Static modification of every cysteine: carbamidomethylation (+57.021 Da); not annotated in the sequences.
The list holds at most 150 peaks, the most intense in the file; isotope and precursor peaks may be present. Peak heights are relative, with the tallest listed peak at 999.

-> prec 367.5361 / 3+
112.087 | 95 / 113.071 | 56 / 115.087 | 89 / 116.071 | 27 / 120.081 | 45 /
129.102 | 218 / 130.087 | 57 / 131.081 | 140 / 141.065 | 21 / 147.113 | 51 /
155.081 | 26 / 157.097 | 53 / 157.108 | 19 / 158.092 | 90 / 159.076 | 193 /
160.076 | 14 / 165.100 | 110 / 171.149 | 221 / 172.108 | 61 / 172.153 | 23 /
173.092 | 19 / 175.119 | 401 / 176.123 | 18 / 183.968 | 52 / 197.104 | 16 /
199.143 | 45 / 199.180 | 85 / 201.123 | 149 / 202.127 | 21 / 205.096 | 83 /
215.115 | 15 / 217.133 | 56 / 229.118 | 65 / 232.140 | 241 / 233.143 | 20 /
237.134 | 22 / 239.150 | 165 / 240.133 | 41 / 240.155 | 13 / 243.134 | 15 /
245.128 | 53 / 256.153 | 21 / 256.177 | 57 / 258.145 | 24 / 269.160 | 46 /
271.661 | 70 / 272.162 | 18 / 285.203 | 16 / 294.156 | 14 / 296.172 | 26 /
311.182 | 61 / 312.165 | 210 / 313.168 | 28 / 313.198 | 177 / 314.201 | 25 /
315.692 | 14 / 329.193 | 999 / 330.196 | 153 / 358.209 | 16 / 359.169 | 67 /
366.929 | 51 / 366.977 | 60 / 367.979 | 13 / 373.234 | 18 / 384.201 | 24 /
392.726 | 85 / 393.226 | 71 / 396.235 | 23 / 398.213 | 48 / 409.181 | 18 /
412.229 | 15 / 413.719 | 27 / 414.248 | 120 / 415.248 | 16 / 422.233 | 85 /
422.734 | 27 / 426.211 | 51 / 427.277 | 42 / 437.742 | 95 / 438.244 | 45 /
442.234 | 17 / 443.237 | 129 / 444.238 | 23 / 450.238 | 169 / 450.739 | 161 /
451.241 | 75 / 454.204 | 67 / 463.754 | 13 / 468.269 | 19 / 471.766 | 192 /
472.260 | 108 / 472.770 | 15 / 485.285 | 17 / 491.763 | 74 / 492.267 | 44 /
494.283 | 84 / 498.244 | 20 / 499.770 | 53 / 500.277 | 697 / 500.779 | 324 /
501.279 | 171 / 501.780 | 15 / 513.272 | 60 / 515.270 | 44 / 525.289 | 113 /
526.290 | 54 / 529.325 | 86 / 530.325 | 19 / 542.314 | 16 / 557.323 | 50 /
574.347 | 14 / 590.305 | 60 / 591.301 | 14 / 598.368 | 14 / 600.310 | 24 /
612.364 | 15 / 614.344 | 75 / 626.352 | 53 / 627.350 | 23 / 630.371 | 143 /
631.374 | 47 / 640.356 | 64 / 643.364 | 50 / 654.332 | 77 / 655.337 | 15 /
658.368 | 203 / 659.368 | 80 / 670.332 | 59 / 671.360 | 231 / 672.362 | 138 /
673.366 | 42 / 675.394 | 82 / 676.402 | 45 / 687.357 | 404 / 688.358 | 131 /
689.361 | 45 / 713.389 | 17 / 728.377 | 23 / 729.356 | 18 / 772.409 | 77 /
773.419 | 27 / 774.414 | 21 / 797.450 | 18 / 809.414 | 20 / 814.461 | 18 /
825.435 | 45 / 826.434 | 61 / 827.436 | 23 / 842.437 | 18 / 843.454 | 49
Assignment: TGVRPFNPGR
Reliability: very strong
Monoisotopic mass: 1099.5887 Da
Mass error: -2.0 ppm
Bonds covered: 9 of 9
Species: Homo sapiens
Measured neutral mass: 1099.586 Da
Residues whose order the peaks leave open: none
Interpreted peaks: 112.087 is Imm-R-NH3, 120.081 is Imm-F, 129.102 is int. GV-CO, 131.081 is a2, 141.065 is b2-H2O, 155.081 is int. PG, 157.097 is int. GV, 157.108 is y1-H2O, 158.092 is y1-NH3, 159.076 is b2, 165.100 is y3^2, 175.119 is y1, 176.123 is y1 iso1, 215.115 is y2-NH3, 217.133 is int. PF-CO, 232.140 is y2, 233.143 is y2 iso1, 240.133 is b3-H2O, 245.128 is int. PF, 256.153 is b5^2, 256.177 is int. VR, 258.145 is b3, 311.182 is y3-H2O, 312.165 is y3-NH3, 313.168 is y3-NH3 iso1, 313.198 is int. GVR, 314.201 is int. GVR iso1, 329.193 is y3, 330.196 is y3 iso1, 359.169 is int. PFN, 396.235 is b4-H2O, 413.719 is y7-NH3^2, 414.248 is b4, 415.248 is b4 iso1, 422.233 is y7^2, 422.734 is y7^2 iso1, 426.211 is y4-NH3, 443.237 is y4, 444.238 is y4 iso1, 471.766 is y8^2, 491.763 is y9-NH3^2, 492.267 is y9-NH3^2 iso1, 500.277 is y9^2, 500.779 is y9^2 iso1, 501.279 is y9^2 iso2, 501.780 is y9^2 iso3, 515.270 is int. RPFN, 590.305 is y5, 630.371 is a6, 631.374 is a6 iso1, 640.356 is b6-H2O, 658.368 is b6, 659.368 is b6 iso1, 670.332 is y6-NH3, 687.357 is y6, 688.358 is y6 iso1, 689.361 is y6 iso2, 772.409 is b7, 773.419 is b7 iso1, 826.434 is y7-NH3, 827.436 is y7-NH3 iso1, 843.454 is y7

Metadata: Sample organism: Homo sapiens. Cleavage enzyme: trypsin. How were the ions fragmented? By HCD.